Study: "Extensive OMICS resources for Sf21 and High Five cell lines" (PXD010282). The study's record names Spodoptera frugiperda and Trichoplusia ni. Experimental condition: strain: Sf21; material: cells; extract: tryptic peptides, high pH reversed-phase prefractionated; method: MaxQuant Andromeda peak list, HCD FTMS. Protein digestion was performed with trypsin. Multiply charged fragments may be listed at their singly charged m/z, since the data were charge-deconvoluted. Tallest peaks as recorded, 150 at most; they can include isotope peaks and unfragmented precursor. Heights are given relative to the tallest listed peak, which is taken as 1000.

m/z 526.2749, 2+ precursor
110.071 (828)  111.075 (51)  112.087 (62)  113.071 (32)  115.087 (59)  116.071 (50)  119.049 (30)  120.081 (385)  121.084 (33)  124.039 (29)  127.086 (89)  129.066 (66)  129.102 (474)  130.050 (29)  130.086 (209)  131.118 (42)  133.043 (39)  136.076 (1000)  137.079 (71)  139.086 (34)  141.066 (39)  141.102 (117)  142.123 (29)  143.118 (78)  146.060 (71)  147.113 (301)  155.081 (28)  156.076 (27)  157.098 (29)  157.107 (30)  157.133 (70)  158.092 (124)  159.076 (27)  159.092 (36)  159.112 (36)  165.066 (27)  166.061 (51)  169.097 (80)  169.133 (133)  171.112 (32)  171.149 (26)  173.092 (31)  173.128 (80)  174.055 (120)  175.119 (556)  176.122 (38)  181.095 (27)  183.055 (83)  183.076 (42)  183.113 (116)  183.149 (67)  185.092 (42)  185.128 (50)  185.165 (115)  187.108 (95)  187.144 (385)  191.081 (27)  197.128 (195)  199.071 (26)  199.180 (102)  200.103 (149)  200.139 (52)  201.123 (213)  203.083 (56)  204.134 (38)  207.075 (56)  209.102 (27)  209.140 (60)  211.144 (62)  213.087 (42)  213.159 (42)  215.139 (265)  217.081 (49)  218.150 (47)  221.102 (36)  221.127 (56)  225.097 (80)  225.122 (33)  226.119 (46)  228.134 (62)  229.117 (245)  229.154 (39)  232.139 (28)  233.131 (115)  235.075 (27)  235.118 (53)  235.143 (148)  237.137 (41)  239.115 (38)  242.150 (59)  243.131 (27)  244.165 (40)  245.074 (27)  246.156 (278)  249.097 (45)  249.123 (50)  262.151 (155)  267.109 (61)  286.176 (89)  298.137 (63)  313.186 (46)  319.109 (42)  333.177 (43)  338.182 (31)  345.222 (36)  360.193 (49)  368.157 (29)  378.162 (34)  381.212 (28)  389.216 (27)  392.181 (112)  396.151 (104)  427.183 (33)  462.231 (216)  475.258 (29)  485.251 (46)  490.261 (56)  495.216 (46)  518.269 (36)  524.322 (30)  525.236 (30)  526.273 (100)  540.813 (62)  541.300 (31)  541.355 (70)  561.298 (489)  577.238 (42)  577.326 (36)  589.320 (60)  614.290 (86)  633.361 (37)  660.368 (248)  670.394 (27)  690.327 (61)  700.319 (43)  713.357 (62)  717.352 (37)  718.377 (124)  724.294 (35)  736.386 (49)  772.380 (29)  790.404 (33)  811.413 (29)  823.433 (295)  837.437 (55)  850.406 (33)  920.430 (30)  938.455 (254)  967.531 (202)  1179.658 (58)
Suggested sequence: IDYVVSEAR
Reliability: almost certain
PTMs: none
Elemental formula: C46H74N12O16
Monoisotopic mass: 1050.5346 Da
Precursor mass error: +0.6 ppm
Matched intensity: 31%
Backbone bonds with an ion: 7 of 8
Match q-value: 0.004
Measured neutral mass: 1050.535 Da
What each peak is: 175.119 [y1+ +R], 246.156 [y2+ +A], 462.231 [y4+ +SE], 561.298 [y5+ +V], 660.368 [y6+ +V], 823.433 [y7+ +Y], 938.455 [y8+ +D], 229.117 [b2+ +ID], 392.181 [b3+ +Y], 157.107 [y1-H2O+], 158.092 [y1-NH3+], 201.123 [a2+], 526.273 [precursor++], 286.176 [int(VVS)], 112.087 [immonium R-NH3], 136.076 [immonium Y], 137.079 [immonium Y isotope], 176.122 [y1+ isotope]